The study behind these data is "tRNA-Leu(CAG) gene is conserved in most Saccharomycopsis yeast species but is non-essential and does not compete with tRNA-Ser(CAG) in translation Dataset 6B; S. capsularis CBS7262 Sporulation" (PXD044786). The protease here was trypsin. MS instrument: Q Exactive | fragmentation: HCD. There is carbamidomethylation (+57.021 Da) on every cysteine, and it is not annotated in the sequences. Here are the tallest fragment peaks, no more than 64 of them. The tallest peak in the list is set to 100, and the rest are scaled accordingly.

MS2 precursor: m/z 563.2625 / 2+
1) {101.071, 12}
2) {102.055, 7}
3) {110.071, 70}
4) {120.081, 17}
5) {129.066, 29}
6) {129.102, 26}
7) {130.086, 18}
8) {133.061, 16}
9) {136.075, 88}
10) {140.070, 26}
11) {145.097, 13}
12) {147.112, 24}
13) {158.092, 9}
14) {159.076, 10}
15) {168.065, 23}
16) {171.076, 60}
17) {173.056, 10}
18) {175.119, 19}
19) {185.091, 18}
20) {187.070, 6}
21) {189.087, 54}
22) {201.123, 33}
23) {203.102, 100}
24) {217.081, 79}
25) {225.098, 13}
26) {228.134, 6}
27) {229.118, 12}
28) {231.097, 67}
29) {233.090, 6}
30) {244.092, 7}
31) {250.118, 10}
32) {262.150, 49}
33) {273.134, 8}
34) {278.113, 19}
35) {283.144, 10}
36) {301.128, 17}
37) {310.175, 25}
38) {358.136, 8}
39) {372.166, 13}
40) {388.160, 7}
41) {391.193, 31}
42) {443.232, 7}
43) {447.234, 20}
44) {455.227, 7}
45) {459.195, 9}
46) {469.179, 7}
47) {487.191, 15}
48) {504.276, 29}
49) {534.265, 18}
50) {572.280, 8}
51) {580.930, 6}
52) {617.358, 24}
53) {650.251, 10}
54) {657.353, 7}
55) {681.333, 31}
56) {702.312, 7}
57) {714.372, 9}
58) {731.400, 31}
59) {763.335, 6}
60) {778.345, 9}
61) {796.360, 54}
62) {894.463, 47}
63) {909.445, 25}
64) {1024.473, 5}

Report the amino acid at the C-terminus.
Lysine [K].

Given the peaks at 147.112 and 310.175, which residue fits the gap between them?
A residue mass of 163.063, that of tyrosine (Y), matches the observed gap of 163.063.

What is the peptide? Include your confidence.
1) TEVDFSHYK	0.99

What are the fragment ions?
147.112 y1, 310.175 y2, 447.234 y3, 534.265 y4, 681.333 y5, 796.360 y6, 1024.473 y8, 231.097 b2, 129.102 y1-H2O, 130.086 y1-NH3, 778.345 y6-H2O, 203.102 a2, 372.166 int. FSH, 388.160 int. SHY, 487.191 int. DFSH, 102.055 immonium E, 110.071 immonium H, 120.081 immonium F, 136.075 immonium Y

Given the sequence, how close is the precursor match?
We calculate m/z 563.2642, so the error is -3.0 ppm.

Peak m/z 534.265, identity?
The ion y4 gives the peak at m/z 534.265; it corresponds to the last 4 residues (SHYK), charge 1+.

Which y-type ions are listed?
y1, y2, y3, y4, y5, y6 and y8.